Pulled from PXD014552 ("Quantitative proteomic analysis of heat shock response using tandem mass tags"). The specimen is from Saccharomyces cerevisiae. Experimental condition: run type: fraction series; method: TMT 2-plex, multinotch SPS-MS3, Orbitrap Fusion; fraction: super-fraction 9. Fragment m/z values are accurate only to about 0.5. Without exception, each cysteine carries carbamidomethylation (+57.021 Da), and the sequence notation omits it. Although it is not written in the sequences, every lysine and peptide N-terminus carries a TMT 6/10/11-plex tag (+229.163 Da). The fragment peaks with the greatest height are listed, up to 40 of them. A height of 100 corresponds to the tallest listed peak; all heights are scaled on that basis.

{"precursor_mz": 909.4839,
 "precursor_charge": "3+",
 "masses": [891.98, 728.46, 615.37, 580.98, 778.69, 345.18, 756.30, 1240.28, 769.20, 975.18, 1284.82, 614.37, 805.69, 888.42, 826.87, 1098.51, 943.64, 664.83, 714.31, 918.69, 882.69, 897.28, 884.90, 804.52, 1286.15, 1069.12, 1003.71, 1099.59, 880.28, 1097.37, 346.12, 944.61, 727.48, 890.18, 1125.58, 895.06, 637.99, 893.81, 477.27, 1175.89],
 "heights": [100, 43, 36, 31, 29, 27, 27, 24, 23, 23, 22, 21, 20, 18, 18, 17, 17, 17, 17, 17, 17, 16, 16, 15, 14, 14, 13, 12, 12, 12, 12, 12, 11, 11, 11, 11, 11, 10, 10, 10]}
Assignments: 477.27: y2 +TK; 778.69: y5 +GML; 580.98: b8 2+; 637.99: b9 2+ +N; 769.20: b11 2+ +VY; 804.52: b12 2+ +A; 918.69: b14 2+ +NN; 975.18: b15 2+ +L; 1003.71: b16 2+ +G; 1069.12: b17 2+ +M; 1125.58: b18 2+ +L
Peptide candidates:
1. GRDICTLDNVYANNLGMLTK [99%]
Modifications: only the fixed ones | Theoretical neutral mass: 2725.4297 Da | Error: +0.1 ppm | Matched intensity: 25% | Bonds covered: 9 of 19 | From protein: N-alpha-acetyltransferase NAT5 (NAT5, Q08689) | Location: 2-21 | Precursor neutral mass: 2725.430 Da | Order taken from the database: G1-D8, V10-Y11, T19-K20